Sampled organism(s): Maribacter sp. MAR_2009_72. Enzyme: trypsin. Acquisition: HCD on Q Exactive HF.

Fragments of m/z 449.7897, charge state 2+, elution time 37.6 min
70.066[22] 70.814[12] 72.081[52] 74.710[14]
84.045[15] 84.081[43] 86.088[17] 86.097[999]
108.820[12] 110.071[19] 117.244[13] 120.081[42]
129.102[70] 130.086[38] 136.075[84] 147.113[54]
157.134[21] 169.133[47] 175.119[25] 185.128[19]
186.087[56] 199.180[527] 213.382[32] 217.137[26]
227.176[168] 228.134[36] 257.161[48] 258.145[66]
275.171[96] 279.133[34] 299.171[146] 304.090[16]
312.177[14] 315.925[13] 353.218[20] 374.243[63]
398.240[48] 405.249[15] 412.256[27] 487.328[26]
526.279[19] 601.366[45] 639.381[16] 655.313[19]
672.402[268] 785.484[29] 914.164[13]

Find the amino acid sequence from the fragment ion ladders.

Precursor m/z = 449.7897, charge = 2+, neutral mass = 897.565 Da.

From the C-terminus, the y series, with water plus one proton (19.018) as its origin:
y1 147.113: +128.095 = K
y2 275.171: +128.058 = Q
y3 374.243: +99.072 = V
y4 487.328: +113.085 = L/I
y5 601.366: +114.038 = N
y6 672.402: +71.036 = A
y7 785.484: +113.082 = L/I
MH+ minus the last y ion: 113.09 = L/I

Beginning at a proton (1.007), read the b ions from the N-terminus:
b2 227.176: +226.169 = tentatively L/I + L/I
b4 412.256: +185.080 = a gap that fits A + N, or G + Q (order open)

We match the spectrum to LLANLVQK, calculated mass 897.565 Da. The masses do not tell L from I, so that choice is not read from the ladders.

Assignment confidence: 99%
Labelled peaks:
86.097 imm(L/I)
199.180 a2
672.402 y6
227.176 b2
299.171 internal LAN
275.171 y2
129.102 y1-H2O
258.145 y2-NH3
374.243 y3
186.087 internal AN
147.113 y1
72.081 imm(V)
257.161 y2-H2O
398.240 internal ANLV
601.366 y5
84.081 imm(K-NH3)
130.086 y1-NH3
228.134 internal NL
785.484 y7
412.256 b4
487.328 y4
157.134 internal LA-CO
185.128 internal LA
84.045 imm(Q-NH3)